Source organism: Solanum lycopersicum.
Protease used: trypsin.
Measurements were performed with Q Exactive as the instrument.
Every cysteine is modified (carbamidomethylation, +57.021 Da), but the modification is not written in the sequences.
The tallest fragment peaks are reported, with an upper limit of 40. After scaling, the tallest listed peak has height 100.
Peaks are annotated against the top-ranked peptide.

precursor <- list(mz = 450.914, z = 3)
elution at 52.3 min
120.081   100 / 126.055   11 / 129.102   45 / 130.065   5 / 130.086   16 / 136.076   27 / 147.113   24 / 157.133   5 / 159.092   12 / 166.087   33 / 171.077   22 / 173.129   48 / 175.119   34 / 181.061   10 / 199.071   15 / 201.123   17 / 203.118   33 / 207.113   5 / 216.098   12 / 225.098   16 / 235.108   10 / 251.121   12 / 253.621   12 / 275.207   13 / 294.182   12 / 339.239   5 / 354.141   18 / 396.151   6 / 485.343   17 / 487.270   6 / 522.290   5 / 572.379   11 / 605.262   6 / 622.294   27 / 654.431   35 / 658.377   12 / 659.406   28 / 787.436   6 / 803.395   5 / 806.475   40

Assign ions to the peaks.
| m/z | ion |
|---|---|
| 120.081 | F immonium |
| 129.102 | y1-H2O |
| 130.086 | y1-NH3 |
| 147.113 | y1 |
| 199.071 | b2-H2O |
| 216.098 | internal SGA |
| 275.207 | y2 |
| 339.239 | internal PIK |
| 485.343 | y4 |
| 572.379 | y5 |
| 659.406 | y6 |
| 806.475 | y7 |

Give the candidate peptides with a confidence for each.
1. ESGASIFSSPIKK	99%

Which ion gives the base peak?
The ion observed at m/z 120.081 is F immonium. It represents the immonium ion of phenylalanine.